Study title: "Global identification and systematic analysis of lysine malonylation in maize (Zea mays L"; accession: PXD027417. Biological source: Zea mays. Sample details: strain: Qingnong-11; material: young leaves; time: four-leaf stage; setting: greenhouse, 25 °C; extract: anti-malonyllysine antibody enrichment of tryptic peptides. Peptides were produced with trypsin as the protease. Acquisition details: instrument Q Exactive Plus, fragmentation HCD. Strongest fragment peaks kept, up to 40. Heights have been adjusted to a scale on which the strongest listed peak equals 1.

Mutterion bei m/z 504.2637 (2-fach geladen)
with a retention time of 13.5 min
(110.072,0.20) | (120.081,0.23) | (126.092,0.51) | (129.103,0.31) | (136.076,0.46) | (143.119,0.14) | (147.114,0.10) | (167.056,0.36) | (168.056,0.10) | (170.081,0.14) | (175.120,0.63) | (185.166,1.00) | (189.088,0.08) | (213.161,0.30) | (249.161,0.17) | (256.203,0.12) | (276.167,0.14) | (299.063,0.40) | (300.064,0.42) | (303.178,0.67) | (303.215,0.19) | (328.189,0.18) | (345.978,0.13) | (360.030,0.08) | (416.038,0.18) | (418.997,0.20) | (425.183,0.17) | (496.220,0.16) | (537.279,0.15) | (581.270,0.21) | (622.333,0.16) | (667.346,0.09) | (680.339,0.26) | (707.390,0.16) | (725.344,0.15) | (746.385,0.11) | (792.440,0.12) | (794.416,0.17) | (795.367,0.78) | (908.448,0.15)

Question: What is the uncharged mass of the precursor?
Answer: 1006.513 Da, calculated as (m/z − 1.00728) × 2.

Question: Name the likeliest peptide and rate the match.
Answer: VLDVYDQR - 99%

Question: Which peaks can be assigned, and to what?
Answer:
* 185.166 = a2
* 795.367 = y6
* 303.178 = y2
* 175.120 = y1
* 136.076 = immonium Y
* 213.161 = b2
* 680.339 = y5
* 581.270 = y4
* 328.189 = b3
* 908.448 = y7

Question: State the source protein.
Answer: glutathione transferase (LOC541828, A0A804LD56), residues 166 to 173; it is shared, with other genes numbering 4.

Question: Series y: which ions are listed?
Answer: y1, y2, y4, y5, y6 and y7.

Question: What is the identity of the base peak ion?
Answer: The ion a2 accounts for m/z 185.166: the first 2 residues (VL), charge 1+, minus CO.